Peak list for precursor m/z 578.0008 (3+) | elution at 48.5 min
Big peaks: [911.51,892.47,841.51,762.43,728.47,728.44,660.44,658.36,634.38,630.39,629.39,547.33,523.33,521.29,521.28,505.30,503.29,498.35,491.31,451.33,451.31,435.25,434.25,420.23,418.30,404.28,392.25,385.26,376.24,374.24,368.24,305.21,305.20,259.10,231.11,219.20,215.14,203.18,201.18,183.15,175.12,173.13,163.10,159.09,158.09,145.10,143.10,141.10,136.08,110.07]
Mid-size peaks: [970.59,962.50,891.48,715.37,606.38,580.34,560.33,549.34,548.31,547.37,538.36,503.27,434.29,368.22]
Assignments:
ion	m/z
y5	629.39
y6	728.44
y3	385.26
y1	175.12
y4	498.35
b4	762.43
y3-NH3	368.24
b2-H2O	503.29
b2	521.29
b1	434.25
b3	634.38
b5	891.48
a3	606.38
y8	970.59
Top candidate: (itraq8)-ESLQELVMLPLR, 99%
Mods: an iTRAQ 8-plex tag on the N-terminus
Formula: C70[13C]7H134N19[15N]O22S
Precursor error: -5.9 ppm
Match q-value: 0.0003
Precursor neutral mass: 1730.981 Da
Residues whose order the peaks leave open: P10-L11

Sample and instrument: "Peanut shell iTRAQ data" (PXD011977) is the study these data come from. The analysed material came from Arachis hypogaea. Experimental condition: run type: fraction series; material: shell; extract: high-pH reversed-phase peptide fraction; itraq channels: mixed treatment conditions. The sample was digested using trypsin. MS used: TripleTOF 5600.